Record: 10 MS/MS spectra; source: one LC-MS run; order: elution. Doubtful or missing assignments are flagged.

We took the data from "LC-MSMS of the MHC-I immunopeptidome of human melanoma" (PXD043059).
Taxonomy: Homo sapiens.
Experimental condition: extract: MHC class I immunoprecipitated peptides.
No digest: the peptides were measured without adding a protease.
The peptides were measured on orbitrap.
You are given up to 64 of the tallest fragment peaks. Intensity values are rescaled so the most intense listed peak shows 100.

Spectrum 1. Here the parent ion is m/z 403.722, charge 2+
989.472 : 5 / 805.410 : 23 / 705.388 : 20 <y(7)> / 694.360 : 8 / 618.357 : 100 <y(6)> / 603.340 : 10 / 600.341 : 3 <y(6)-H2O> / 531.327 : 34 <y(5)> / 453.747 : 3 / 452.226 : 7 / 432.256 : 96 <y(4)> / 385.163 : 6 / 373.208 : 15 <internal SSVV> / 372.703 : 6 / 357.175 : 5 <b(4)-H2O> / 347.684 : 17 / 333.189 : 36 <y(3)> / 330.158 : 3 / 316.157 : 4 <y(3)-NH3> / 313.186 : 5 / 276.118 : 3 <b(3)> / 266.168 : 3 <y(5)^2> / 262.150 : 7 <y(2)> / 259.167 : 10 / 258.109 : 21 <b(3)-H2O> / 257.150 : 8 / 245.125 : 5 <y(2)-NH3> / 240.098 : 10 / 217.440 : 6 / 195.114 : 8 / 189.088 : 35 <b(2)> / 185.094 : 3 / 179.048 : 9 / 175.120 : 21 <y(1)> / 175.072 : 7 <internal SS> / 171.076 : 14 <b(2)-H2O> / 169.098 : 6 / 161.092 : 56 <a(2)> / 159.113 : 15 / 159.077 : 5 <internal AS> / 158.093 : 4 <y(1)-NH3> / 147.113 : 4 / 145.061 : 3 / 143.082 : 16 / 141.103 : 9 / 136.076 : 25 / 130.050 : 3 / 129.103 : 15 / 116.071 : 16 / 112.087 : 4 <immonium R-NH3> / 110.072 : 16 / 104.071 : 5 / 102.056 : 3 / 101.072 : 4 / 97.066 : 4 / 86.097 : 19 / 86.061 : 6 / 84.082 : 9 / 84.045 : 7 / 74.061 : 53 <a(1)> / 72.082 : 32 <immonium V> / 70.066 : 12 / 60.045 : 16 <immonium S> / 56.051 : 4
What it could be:
1. TSSVVASR - 0.99
Calculated mass: 805.4294 Da
Bonds covered: 7 of 7
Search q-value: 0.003

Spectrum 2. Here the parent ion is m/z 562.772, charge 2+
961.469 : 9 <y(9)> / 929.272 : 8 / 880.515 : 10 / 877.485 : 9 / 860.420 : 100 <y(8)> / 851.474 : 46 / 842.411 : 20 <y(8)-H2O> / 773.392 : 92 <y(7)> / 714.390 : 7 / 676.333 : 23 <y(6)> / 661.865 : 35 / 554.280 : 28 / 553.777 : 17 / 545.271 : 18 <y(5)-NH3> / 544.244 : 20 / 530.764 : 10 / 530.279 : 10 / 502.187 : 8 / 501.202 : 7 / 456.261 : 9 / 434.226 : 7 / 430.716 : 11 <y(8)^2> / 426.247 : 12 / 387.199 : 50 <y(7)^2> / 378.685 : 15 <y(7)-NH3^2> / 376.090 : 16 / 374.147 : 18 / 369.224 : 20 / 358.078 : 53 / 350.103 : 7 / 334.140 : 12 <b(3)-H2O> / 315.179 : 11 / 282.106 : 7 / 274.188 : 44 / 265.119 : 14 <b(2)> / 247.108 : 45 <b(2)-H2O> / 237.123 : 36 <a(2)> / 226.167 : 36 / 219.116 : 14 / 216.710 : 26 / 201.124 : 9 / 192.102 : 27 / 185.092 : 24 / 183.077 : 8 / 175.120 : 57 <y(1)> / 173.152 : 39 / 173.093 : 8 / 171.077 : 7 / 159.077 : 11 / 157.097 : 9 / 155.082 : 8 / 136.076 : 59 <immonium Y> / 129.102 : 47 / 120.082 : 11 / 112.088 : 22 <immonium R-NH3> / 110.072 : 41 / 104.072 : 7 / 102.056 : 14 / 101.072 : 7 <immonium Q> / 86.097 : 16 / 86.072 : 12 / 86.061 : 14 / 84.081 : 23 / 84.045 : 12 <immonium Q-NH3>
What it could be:
1. YTSPNGQTTR - 0.85
Calculated mass: 1123.5258 Da
Bonds covered: 5 of 9
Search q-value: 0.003

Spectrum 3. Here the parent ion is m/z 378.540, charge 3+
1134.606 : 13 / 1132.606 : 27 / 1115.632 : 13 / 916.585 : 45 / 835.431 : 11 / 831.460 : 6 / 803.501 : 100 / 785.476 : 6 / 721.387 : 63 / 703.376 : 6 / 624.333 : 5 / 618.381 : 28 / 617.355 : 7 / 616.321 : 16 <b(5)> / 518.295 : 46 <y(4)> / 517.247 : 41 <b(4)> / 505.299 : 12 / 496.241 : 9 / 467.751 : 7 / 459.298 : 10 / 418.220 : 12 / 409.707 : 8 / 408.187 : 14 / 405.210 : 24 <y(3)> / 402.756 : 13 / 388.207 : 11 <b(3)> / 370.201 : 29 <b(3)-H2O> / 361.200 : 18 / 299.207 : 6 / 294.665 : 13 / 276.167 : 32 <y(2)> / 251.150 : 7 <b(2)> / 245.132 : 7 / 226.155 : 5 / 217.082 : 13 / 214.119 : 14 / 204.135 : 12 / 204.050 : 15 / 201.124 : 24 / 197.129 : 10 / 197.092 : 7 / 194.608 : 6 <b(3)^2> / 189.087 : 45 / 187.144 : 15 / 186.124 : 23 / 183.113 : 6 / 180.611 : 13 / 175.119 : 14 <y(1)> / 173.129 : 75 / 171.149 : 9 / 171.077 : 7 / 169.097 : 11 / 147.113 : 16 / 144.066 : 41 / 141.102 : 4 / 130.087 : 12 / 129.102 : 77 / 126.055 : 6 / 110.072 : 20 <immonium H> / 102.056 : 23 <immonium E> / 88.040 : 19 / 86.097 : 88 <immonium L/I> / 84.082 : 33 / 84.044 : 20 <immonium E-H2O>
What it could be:
1. HIHEVIETR - 0.98
Calculated mass: 1132.5989 Da
Bonds covered: 7 of 8
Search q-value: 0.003

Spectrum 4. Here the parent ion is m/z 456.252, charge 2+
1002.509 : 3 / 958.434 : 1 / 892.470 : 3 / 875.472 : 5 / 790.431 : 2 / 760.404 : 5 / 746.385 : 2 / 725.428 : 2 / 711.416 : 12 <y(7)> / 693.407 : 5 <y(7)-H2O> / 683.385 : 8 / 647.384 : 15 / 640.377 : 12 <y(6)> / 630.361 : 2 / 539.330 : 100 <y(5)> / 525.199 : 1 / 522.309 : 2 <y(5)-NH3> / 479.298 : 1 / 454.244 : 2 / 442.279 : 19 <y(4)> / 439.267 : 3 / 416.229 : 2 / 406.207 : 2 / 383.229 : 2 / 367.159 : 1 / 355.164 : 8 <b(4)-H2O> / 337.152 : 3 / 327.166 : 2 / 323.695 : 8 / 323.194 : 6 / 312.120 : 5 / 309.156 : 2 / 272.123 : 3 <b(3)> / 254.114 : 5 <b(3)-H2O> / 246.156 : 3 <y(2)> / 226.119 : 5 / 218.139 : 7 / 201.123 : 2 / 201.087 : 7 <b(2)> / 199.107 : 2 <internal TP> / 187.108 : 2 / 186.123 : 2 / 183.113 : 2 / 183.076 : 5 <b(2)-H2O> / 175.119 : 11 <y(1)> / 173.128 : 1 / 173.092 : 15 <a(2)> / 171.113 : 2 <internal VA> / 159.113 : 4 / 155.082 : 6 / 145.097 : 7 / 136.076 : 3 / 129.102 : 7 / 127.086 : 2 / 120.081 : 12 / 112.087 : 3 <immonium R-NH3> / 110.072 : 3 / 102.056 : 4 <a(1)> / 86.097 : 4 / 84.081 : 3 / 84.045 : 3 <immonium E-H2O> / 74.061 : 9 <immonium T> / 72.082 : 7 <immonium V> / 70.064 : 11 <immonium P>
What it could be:
1. EAATPPVAR - 0.95
Calculated mass: 910.4872 Da
Bonds covered: 6 of 8
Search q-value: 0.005

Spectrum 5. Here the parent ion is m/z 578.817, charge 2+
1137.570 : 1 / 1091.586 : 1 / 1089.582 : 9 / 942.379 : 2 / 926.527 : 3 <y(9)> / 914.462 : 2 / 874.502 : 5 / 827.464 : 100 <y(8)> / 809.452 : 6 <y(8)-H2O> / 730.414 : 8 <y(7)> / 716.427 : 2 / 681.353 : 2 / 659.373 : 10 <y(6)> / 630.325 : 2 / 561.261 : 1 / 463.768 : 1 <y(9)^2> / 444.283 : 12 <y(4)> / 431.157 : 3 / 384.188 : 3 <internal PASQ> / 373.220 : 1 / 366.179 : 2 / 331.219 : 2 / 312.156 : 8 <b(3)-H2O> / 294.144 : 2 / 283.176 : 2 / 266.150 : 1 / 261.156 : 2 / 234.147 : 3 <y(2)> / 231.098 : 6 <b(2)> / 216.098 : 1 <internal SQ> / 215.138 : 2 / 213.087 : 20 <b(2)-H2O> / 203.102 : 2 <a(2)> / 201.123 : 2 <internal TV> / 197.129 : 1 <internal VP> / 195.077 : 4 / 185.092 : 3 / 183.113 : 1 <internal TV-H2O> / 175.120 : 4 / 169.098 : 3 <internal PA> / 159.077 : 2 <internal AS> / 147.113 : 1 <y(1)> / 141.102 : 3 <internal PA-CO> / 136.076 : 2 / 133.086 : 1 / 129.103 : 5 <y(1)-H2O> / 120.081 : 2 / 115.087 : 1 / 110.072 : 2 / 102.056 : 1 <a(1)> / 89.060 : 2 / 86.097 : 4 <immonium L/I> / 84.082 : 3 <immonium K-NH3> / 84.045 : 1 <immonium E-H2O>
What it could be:
1. ETVPASQPLSK - 0.95
Calculated mass: 1155.6136 Da
Bonds covered: 7 of 10
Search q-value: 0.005

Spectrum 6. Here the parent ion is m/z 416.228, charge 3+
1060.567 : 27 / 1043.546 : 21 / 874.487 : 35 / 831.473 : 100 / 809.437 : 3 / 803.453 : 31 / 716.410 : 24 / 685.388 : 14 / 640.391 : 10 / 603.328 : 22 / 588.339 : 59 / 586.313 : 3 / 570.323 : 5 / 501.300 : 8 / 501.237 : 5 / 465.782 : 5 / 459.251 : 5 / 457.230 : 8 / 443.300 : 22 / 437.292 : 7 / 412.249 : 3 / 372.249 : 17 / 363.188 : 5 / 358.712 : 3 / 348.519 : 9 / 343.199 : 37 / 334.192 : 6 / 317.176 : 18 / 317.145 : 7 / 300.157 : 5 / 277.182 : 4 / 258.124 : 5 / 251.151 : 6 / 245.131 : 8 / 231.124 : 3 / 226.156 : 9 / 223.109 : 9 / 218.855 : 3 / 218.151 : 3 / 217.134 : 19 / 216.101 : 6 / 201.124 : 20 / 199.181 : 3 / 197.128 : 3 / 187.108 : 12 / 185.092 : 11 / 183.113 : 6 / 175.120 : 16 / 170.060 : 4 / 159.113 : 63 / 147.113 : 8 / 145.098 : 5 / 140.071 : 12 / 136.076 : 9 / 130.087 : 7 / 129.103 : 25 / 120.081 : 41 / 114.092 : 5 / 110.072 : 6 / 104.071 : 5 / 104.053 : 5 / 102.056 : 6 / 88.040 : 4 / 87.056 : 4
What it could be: no peptide assigned

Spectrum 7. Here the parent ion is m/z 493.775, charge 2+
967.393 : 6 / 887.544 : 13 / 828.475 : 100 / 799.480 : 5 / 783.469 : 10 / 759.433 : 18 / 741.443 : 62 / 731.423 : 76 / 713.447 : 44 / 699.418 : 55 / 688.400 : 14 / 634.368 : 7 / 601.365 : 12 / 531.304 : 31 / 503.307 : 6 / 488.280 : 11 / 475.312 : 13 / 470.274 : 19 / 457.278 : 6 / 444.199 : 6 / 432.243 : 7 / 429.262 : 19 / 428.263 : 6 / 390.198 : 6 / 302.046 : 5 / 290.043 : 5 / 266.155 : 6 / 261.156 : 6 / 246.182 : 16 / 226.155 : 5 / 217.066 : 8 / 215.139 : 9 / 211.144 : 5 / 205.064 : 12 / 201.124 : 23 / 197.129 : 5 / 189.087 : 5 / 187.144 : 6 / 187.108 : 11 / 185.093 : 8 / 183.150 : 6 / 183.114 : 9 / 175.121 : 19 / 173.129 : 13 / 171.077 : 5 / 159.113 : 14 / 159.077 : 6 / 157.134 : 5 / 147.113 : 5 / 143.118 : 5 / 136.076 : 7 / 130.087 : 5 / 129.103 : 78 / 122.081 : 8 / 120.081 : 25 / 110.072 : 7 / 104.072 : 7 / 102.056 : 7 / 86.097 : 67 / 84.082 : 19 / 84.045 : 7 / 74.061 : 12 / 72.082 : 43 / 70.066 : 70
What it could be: no confident match

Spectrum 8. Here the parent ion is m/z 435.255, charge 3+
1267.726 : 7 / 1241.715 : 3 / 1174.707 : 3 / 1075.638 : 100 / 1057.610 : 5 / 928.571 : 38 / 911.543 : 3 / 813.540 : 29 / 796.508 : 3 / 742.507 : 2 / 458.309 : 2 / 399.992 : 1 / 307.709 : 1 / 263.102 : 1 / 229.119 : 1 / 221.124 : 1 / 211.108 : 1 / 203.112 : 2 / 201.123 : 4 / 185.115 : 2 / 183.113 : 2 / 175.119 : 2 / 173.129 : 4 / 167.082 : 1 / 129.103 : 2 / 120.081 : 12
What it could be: no reliable match

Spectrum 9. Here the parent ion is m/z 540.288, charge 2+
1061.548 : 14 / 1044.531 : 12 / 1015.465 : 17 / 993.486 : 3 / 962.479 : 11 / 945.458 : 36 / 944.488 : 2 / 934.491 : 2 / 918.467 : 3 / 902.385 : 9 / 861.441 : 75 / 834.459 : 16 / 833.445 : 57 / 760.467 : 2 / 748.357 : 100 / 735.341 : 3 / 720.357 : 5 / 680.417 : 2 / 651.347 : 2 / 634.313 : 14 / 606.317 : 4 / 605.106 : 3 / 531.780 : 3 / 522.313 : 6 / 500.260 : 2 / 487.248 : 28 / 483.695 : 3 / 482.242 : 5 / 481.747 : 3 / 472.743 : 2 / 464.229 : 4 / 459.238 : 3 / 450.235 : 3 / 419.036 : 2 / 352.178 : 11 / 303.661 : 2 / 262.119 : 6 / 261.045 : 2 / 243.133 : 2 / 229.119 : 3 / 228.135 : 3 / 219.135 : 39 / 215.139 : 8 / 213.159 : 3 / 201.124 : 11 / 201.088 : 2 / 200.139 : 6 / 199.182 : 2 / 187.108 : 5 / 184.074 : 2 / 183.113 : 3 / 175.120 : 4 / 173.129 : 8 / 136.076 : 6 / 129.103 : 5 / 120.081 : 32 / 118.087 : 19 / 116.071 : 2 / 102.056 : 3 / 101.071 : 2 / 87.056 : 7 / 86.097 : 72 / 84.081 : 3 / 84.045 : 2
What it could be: not identified

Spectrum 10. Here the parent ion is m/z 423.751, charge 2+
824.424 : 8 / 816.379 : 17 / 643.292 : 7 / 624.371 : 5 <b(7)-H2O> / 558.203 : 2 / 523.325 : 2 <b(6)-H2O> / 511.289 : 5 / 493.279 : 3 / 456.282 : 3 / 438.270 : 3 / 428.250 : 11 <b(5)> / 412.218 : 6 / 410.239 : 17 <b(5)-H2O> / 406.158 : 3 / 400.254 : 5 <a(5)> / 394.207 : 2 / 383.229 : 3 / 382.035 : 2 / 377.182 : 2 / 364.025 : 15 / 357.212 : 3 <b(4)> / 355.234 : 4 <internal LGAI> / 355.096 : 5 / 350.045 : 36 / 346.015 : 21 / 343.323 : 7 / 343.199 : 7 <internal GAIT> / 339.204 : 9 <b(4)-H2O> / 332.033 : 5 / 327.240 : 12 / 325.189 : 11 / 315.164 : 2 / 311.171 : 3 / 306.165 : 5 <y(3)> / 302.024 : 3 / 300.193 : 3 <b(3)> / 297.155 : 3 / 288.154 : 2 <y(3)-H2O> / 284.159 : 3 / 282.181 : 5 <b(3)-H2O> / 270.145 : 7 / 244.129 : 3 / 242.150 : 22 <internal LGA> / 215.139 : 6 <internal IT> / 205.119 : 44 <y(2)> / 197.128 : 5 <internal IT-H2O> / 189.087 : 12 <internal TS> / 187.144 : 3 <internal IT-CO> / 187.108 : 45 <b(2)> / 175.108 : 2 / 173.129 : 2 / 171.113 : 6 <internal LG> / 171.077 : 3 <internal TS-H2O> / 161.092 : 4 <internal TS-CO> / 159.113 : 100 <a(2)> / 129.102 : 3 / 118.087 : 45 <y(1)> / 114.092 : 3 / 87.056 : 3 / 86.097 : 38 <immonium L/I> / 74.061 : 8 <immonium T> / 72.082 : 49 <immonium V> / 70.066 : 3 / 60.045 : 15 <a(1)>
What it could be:
1. SVLGAITSV - 0.95
Calculated mass: 845.4858 Da
Bonds covered: 7 of 8
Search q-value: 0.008